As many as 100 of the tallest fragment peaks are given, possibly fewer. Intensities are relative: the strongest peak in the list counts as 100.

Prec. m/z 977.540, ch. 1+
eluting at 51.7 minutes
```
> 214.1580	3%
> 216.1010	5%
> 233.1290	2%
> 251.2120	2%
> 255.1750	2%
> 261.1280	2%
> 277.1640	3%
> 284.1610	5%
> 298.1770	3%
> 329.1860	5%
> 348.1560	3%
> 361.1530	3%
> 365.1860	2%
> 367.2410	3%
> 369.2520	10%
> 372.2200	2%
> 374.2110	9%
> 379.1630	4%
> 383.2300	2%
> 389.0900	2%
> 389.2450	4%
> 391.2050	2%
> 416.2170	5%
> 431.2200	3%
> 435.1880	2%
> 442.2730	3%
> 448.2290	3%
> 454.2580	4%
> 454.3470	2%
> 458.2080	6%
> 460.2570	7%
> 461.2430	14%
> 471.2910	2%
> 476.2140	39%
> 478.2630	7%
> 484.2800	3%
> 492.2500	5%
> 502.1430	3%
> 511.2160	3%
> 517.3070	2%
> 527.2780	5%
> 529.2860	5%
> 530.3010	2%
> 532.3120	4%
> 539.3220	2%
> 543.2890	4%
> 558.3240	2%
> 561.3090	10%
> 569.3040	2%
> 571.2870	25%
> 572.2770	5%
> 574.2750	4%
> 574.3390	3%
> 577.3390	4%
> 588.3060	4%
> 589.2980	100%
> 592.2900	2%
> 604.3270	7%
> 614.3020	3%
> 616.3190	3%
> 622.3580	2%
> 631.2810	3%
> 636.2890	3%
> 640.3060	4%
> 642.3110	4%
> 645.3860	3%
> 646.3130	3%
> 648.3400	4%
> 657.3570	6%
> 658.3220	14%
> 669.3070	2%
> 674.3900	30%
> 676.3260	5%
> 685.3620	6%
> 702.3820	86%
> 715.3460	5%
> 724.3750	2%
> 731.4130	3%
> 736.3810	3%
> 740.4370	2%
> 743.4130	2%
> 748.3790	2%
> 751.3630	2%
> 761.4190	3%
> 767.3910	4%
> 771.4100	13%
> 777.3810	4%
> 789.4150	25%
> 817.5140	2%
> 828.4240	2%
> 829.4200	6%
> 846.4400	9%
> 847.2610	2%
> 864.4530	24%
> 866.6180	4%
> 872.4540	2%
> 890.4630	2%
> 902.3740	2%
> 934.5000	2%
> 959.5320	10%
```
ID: LPYSQISGL
Chance of being right: 0.99
Chemical formula: C45H72N10O14
Theoretical neutral mass: 976.5229 Da
Bonds covered: 8 of 8
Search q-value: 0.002
From protein: GPI-anchor transamidase component PIGS (PIGS, Q96S52)
Protein's organism: Homo sapiens
Measured neutral mass: 976.533 Da
Stretches of unproven order: none
Explained peaks: 216.1010 internal SQ, 233.1290 internal PY-28, 261.1280 internal PY, 329.1860 internal SQI, 348.1560 internal PYS, 361.1530 internal YSQ-18, 374.2110 b3, 379.1630 internal YSQ, 389.2450 y4, 416.2170 internal SQIS, 461.2430 b4, 476.2140 internal PYSQ, 492.2500 internal YSQI, 517.3070 y5, 561.3090 a5, 571.2870 b5-18, 572.2770 b5-17, 589.2980 b5, 604.3270 y6, 674.3900 a6, 676.3260 internal PYSQIS, 685.3620 b6-17, 702.3820 b6, 761.4190 a7, 767.3910 y7, 771.4100 b7-18, 789.4150 b7, 828.4240 b8-18, 829.4200 b8-17, 846.4400 b8, 864.4530 y8, 959.5320 precursor-18

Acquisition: Organism(s): Homo sapiens. Recorded for this sample: material: pancreatic islets; clinical group: non-diabetic donor; treatment: none (untreated); extract: HLA class I-bound peptides (W6/32 immunoprecipitation). No digest: the peptides were measured without adding a protease. Acquisition was done on timsTOF SCP.